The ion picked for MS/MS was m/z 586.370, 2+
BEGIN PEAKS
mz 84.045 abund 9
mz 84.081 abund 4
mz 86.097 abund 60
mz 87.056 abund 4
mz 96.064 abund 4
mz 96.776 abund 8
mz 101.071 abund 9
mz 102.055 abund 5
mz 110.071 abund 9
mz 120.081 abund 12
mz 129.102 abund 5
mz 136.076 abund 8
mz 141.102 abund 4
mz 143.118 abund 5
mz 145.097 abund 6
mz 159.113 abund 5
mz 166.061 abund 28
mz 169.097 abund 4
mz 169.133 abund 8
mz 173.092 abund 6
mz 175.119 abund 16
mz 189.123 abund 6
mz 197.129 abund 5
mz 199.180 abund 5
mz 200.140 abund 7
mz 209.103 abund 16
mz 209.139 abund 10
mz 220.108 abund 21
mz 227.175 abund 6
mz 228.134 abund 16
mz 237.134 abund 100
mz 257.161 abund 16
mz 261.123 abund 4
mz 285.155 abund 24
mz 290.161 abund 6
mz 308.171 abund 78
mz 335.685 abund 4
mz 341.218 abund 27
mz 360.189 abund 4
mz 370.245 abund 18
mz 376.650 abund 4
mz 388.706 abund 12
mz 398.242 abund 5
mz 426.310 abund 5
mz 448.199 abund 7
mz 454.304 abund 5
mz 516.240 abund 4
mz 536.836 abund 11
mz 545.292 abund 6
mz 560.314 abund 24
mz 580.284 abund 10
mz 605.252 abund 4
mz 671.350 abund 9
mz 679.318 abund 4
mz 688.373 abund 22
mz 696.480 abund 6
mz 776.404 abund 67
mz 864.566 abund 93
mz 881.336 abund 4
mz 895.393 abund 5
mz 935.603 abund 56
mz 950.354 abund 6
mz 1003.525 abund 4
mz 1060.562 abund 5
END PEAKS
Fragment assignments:
y1 175.119
y6 696.480
y8 864.566
y9 935.603
y10^2 536.836
b2 237.134
b3 308.171
y2-17 257.161
y3-17 370.245
b3-18 290.161
a2 209.139
int AP-28 141.102
int AP 169.097
int PV-28 169.133
int PV 197.129
int LL-28 199.180
int HA 209.103
int LL 227.175
immonium L/I 86.097
immonium H 110.071
Leading candidate: VHAPAPVLLVR
Match confidence: very high
Modified residues: none | Chemical formula: C55H94N16O12 | Intensity explained: 54% | Bonds covered: 5 of 10 | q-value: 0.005 | Measured neutral mass: 1170.725 Da

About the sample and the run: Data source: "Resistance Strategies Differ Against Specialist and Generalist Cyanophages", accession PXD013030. The sample: organism: Synechococcus; treatment: cyanophage infection. enzyme=trypsin. Instrument: Q Exactive (fragmentation by HCD).